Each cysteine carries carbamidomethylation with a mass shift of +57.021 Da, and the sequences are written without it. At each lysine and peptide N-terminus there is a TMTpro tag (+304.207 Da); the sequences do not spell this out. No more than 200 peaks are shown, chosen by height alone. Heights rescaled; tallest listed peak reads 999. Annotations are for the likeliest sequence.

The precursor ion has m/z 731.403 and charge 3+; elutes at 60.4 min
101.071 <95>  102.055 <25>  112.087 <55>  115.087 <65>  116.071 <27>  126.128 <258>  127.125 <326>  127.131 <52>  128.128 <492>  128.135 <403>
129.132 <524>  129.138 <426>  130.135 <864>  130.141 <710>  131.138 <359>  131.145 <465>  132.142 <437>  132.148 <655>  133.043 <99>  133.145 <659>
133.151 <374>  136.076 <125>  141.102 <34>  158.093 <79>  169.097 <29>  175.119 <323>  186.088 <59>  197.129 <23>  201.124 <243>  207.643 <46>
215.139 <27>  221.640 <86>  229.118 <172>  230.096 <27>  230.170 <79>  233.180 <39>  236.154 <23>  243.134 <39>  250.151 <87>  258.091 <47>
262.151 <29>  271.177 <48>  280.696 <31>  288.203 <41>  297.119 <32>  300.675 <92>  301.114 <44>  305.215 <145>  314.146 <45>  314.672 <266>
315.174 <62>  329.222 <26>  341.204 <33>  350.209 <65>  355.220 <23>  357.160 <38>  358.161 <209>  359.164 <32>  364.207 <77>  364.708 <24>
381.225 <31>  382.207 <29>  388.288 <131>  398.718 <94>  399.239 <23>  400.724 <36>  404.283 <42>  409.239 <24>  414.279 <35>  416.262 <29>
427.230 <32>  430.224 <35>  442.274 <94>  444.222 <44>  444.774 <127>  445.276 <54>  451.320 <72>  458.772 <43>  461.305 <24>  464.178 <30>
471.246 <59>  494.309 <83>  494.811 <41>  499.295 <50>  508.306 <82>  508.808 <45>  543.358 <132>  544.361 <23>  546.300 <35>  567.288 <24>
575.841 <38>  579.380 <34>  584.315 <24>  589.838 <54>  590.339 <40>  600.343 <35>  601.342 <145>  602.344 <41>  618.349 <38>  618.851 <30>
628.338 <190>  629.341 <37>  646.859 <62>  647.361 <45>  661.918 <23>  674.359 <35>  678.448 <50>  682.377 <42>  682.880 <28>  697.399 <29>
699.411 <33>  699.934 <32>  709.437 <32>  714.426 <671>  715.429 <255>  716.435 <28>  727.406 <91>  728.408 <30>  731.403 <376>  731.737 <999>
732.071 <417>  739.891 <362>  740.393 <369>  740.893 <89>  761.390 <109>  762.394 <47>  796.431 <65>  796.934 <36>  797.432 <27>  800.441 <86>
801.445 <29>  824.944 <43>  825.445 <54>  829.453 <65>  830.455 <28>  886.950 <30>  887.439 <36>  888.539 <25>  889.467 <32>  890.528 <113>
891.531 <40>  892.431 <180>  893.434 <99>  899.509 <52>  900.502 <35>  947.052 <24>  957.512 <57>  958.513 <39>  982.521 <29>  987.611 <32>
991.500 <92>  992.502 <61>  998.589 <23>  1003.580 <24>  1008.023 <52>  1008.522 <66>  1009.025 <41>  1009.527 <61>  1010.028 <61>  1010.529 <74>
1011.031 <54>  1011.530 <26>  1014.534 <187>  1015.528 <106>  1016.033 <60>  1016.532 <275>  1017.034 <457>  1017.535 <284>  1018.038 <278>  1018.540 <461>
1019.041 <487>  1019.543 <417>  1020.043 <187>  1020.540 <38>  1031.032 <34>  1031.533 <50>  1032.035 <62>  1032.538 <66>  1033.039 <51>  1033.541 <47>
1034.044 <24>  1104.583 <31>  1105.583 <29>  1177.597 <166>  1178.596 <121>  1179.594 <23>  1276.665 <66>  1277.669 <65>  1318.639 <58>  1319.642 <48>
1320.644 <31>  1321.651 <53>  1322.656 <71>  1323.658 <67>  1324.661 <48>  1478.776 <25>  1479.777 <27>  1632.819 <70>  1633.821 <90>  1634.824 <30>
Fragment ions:
y1: 175.119
y2: 288.203
y3: 416.262
y5: 601.342
y6: 714.426
y7: 829.453
y9: 957.512
y10: 1014.534
y11: 1177.597
y12: 1276.665
y15: 1632.819
b1: 404.283
b2(2+): 280.696
b3(2+): 329.222
b4(2+): 409.239
b5(2+): 458.772
b6(2+): 508.306
b7(2+): 589.838
b8(2+): 618.349
b9(2+): 646.859
b10(2+): 682.377
b11: 1478.776
b11(2+): 739.891
b12(2+): 796.431
b13(2+): 824.944
y1-NH3: 158.093
y2-NH3: 271.177
y3-NH3: 399.239
y5-NH3: 584.315
y6-NH3: 697.399
b2-NH3: 543.358
b4-NH3: 800.441
b4-NH3(2+): 400.724
b5-NH3: 899.509
prec(3+): 731.403
internal-GGA: 186.088
internal-GGAD: 301.114
internal-GQQ: 314.146
internal-PCV: 357.160
internal-IGQQ: 427.230
immonium Q: 101.071
immonium R-NH3: 112.087
immonium C(cam): 133.043
immonium Y: 136.076
tag ion: 305.215
tag reporter: 126.128
tag reporter: 127.125
tag reporter: 127.131
tag reporter: 128.128
tag reporter: 128.135
tag reporter: 129.132
tag reporter: 129.138
tag reporter: 130.135
tag reporter: 130.141
tag reporter: 131.138
tag reporter: 131.145
tag reporter: 132.142
tag reporter: 132.148
tag reporter: 133.145
tag reporter: 133.151
b6(2+)+i: 508.808
b2-NH3+i: 544.361
b7(2+)+i: 590.339
y5+i: 602.344
b8(2+)+i: 618.851
b9(2+)+i: 647.361
b10(2+)+i: 682.880
y6+i: 715.429
y6+2i: 716.435
b11(2+)+i: 740.393
b11(2+)+2i: 740.893
b12(2+)+i: 796.934
b12(2+)+2i: 797.432
b4-NH3+i: 801.445
b13(2+)+i: 825.445
y7+i: 830.455
y9+i: 958.513
y10+i: 1015.528
y11+i: 1178.596
y11+2i: 1179.594
y12+i: 1277.669
b11+i: 1479.777
y15+i: 1633.821
y15+2i: 1634.824
Interpretation: VRPCVVYGGADIGQQIR
How sure: almost certain, 99%
PTMs: only the fixed ones | Molecular formula: C89[13C]7H159N27[15N]2O27S | Calculated monoisotopic mass: 2191.1856 Da | Explained intensity: 56% | Neutral mass: 2191.187 Da

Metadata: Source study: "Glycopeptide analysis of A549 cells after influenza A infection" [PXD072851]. Host proteins cross-linked to influenza A haemagglutinin were knocked down by siRNA in A549 cells, and the effect on the host proteome and on haemagglutinin glycosylation after infection was measured. Full proteome and glycopeptide-enriched samples were TMT-labelled, pooled and pre-fractionated before LC-MS/MS; these runs are full-proteome fractions of one TMT set. The sample: organism: Homo sapiens; influenza A virus; strain: A549; material: cells; fraction: F14. The proteins had been digested by trypsin. Acquired with HCD fragmentation.